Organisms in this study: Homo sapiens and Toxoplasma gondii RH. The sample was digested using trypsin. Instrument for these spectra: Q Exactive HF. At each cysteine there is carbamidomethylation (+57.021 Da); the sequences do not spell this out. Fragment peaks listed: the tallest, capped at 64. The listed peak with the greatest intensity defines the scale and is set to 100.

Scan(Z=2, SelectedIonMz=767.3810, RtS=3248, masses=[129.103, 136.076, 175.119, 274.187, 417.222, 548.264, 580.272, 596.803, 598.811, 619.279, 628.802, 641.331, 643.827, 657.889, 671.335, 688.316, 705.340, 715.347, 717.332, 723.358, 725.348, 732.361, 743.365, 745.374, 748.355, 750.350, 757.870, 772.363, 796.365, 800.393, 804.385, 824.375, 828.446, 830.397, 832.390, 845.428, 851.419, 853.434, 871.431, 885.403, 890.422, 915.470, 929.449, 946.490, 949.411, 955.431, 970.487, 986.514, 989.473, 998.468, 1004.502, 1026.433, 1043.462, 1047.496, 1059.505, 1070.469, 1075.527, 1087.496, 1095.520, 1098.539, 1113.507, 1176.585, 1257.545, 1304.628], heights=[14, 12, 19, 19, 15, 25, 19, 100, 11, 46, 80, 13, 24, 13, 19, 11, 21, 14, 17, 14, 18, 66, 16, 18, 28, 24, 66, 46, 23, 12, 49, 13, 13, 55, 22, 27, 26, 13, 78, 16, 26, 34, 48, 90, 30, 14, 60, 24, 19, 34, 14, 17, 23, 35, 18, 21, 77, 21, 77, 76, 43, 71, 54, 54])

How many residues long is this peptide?
The peptide has 13 residues.

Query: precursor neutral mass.
M = (m/z − 1.00728) × 2 = 1532.747 Da.

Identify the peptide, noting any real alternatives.
1) TQQTETLLSDQNR, probability 99%

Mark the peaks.
175.119: y1
417.222: y3
580.272: y10-NH3^2
619.279: y5
643.827: y11-H2O^2
715.347: y6-NH3
732.361: y6
915.470: b8
946.490: y8
1075.527: y9
1176.585: y10
1304.628: y11

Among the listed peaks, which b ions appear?
b8.

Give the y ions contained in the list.
y1, y3, y5, y6, y8, y9, y10 and y11.